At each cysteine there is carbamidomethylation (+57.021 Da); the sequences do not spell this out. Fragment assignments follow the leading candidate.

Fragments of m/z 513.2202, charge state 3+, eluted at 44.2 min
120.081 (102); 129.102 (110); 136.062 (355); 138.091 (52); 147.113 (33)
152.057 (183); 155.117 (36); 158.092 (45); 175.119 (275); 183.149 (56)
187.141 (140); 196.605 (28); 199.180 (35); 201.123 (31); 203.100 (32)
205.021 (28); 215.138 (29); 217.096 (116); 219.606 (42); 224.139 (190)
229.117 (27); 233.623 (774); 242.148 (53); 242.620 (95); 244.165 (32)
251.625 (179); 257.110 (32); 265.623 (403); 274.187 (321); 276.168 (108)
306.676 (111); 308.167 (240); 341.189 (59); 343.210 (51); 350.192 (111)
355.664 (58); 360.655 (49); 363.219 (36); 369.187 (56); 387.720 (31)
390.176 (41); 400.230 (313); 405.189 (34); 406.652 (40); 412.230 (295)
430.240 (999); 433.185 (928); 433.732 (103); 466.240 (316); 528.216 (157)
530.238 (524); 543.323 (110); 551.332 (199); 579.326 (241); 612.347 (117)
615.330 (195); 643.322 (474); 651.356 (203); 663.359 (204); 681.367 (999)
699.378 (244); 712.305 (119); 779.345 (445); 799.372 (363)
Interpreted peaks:
158.092 y1-NH3+
175.119 y1+
217.096 b3++
257.110 b4-NH3++
265.623 b4++
274.187 y2+
343.210 y3-H3PO4+
355.664 y6-H3PO4++
369.187 b3-CH4SO+
405.189 a3+
430.240 y4-H3PO4+
433.185 b3+
466.240 b4-CH4SO+
528.216 y4+
530.238 b4+
543.323 y5-H3PO4+
579.326 b5-CH4SO+
615.330 a5+
643.322 b5+
799.372 b7-H3PO4+
Putative peptide: M(ox)REPLSS(ph)ISS(ph)VR (confidence 70%); M(ox)REPLS(ph)SISS(ph)VR (confidence 20%); M(ox)REPLSS(ph)IS(ph)SVR (confidence 5%)
The peaks do not settle the modification site.
Species: Homo sapiens

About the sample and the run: Biological source: Homo sapiens. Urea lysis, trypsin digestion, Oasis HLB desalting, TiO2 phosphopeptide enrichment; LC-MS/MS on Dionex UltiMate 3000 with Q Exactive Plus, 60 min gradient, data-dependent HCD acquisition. The proteins underwent trypsin digestion. The instrument used was Q Exactive Plus.